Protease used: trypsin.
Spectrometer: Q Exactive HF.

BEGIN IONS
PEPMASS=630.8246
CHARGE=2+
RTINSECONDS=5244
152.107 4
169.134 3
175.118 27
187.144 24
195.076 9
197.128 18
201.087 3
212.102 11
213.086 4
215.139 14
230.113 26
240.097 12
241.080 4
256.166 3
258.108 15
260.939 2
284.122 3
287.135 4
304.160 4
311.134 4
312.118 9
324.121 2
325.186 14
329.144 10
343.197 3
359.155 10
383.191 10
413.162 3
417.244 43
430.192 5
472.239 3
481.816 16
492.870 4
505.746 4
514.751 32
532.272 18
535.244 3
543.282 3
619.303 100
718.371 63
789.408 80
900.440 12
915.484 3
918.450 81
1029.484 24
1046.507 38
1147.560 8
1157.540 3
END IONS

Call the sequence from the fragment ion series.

Converting the precursor at m/z 630.8246 (2+) to neutral mass gives 1259.635 Da.

Series: y; read from: C-terminus; start: water plus a proton (19.018):
y1 175.118: +156.100 = R
y2 304.160: +129.042 = E
y3 417.244: +113.084 = L/I
y4 532.272: +115.028 = D
y5 619.303: +87.031 = S
y6 718.371: +99.068 = V
y7 789.408: +71.037 = A
y8 918.450: +129.042 = E
y9 1046.507: +128.057 = Q
y10 1147.560: +101.053 = T
What remains between the final y ion and the whole peptide (MH+)? 113.08 = L/I

b series, read from the N-terminus, beginning at a proton (1.007):
b2 215.139: +214.132 = a gap that may be L/I + T (this step gives no order)
b3 343.197: +128.058 = Q
b4 472.239: +129.042 = E

Sequence matched: LTQEAVSDLER (theoretical mass 1259.636 Da). The masses do not tell L from I, so that choice is not read from the ladders.

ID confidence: 99%
Fragment annotation: y1 at 175.118; y2 at 304.160; y3 at 417.244; y4 at 532.272; y5 at 619.303; y6 at 718.371; y7 at 789.408; y8 at 918.450; y9 at 1046.507; y10 at 1147.560; b2 at 215.139; b3 at 343.197; b4 at 472.239; y2-NH3 at 287.135; y8-H2O at 900.440; y9-NH3 at 1029.484; y9-H2O 2+ at 514.751; b2-H2O at 197.128; b3-H2O at 325.186; a2 at 187.144; EA internal at 201.087; TQ-H2O internal at 212.102; TQ internal at 230.113; QE-H2O internal at 240.097; QE internal at 258.108; QEA-H2O internal at 311.134; QEA internal at 329.144; TQE internal at 359.155; TQEA internal at 430.192